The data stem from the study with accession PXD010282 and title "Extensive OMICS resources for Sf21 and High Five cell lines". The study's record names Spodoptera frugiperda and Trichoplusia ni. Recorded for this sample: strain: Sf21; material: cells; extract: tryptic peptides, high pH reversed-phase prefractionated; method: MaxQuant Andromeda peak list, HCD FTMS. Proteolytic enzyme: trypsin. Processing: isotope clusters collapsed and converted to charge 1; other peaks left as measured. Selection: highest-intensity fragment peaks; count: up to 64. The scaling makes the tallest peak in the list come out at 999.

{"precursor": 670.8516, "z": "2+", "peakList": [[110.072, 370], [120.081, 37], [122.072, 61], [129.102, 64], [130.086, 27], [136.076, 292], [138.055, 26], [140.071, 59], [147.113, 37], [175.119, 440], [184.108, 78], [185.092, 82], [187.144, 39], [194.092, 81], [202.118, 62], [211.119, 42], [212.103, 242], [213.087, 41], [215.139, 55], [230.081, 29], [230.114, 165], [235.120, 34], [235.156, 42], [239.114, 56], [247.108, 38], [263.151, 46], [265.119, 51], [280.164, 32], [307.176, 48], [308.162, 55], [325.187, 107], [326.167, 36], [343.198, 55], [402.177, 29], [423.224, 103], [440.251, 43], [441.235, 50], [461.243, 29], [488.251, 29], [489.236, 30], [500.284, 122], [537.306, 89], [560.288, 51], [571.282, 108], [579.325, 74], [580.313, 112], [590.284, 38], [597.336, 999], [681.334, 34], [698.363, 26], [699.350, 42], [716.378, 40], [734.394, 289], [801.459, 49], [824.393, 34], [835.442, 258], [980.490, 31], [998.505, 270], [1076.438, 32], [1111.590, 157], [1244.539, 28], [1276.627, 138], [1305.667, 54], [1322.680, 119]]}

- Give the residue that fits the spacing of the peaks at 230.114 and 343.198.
  The peaks are 113.084 apart, matching leucine or isoleucine (L/I) with residue mass 113.084.

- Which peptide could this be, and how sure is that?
  QTIYTHPPLDR, 0.99

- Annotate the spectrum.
  110.072 (immonium H), 136.076 (immonium Y), 175.119 (y1), 187.144 (int. TI-CO), 202.118 (a2), 211.119 (int. TH-CO), 212.103 (b2-H2O), 213.087 (b2-NH3), 215.139 (int. TI), 230.114 (b2), 235.120 (int. HP), 239.114 (int. TH), 247.108 (int. YT-H2O), 265.119 (int. YT), 325.187 (b3-H2O), 326.167 (b3-NH3), 343.198 (b3), 402.177 (int. YTH), 423.224 (int. PPLD), 488.251 (b4-H2O), 489.236 (b4-NH3), 500.284 (y4), 579.325 (y5-H2O), 580.313 (y5-NH3), 590.284 (b5-NH3), 597.336 (y5), 716.378 (y6-H2O), 734.394 (y6), 824.393 (b7-NH3), 835.442 (y7), 980.490 (y8-H2O), 998.505 (y8), 1111.590 (y9)

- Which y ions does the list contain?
  y1, y4, y5, y6, y7, y8 and y9.

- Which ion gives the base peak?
  The peak at m/z 597.336 belongs to y5, i.e. the last 5 residues (PPLDR), charge 1+.